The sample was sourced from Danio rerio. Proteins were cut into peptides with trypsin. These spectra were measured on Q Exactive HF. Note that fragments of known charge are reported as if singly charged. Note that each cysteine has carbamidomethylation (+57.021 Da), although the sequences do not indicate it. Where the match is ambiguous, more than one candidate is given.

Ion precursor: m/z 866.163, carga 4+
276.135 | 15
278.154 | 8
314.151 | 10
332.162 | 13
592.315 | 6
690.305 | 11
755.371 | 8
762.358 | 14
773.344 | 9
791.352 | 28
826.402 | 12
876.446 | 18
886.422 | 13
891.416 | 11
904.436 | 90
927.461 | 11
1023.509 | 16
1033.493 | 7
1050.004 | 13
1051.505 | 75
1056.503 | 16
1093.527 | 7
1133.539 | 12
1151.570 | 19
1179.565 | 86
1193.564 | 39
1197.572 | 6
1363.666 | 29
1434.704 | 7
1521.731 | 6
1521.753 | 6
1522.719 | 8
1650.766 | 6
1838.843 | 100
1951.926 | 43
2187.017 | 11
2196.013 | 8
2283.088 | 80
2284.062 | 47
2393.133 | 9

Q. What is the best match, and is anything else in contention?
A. FRCPETLFQPSFIGMESAGIHETAYNSIMK
Assignment confidence: confident, 98%
Lower-ranked matches: none found

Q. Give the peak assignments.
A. 276.135: internal FQ, 278.154: y2, 314.151: internal PSF-H2O, 332.162: internal PSF, 592.315: y5, 690.305: b5, 755.371: y6, 773.344: b6-H2O, 791.352: b6, 876.446: a7, 886.422: b7-H2O, 891.416: y16^2+, 904.436: b7, 927.461: y8, 1023.509: a8, 1033.493: b8-H2O, 1050.004: b18^2+, 1051.505: b8, 1056.503: y9, 1093.527: y20^2+, 1133.539: y21-NH3^2+, 1151.570: a9, 1179.565: b9, 1193.564: y10, 1197.572: y22-NH3^2+, 1363.666: b11, 1434.704: y13, 1521.731: y14, 1650.766: y15, 1838.843: y17, 1951.926: y18, 2283.088: y21, 2393.133: y22-H2O

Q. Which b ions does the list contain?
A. b5, b6, b7, b8, b9, b11 and b18.

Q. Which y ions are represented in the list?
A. y2, y5, y6, y8, y9, y10, y13, y14, y15, y16, y17, y18, y20 and y21.

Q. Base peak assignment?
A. That peak, m/z 1838.843, is y17: the last 17 residues (GMESAGIHETAYNSIMK), charge 1+.

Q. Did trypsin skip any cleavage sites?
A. Missed after R2; count 1.